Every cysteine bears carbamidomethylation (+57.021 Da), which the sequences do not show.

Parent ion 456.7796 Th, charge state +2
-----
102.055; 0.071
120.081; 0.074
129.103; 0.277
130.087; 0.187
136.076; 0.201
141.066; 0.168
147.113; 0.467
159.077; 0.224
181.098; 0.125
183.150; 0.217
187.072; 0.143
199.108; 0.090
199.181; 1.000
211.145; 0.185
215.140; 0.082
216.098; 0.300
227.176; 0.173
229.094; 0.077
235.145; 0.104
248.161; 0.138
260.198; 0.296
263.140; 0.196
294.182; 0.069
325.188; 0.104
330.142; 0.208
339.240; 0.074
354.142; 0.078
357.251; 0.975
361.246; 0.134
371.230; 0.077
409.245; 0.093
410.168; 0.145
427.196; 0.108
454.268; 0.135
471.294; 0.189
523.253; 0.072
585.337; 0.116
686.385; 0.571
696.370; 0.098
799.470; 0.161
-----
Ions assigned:
147.113,y1
260.198,y2
357.251,y3
471.294,y4
585.337,y5
686.385,y6
799.470,y7
227.176,b2
129.103,y1-H2O
130.087,y1-NH3
339.240,y3-H2O
454.268,y4-NH3
199.181,a2
183.150,internal-PL-CO
211.145,internal-PL
215.140,internal-LT
216.098,internal-TN
229.094,internal-NN
325.188,internal-NPL
330.142,internal-TNN
427.196,internal-TNNP
Best match: LLTNNPLK [very high]
Elemental formula: C41H73N11O12; Calculated mass: 911.5440 Da; Error: +0.7 ppm; Share of listed intensity explained: 72%; Backbone bonds with an ion: 7 of 7; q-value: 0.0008; Protein's organism: Fusobacterium nucleatum; Precursor neutral mass: 911.545 Da

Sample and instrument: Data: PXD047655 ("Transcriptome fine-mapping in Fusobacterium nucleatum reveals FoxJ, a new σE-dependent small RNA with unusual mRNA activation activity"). Derived from Fusobacterium nucleatum subsp. nucleatum ATCC 23726. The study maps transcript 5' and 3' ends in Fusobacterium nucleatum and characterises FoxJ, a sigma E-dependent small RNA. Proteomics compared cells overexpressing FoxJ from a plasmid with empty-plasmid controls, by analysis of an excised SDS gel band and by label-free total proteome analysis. Sample conditions: strain: ATCC 23726; material: cells; genome: NZ_CP028109.1. Proteolysis was carried out with trypsin. Fragment spectra were generated by HCD and measured on Orbitrap Fusion.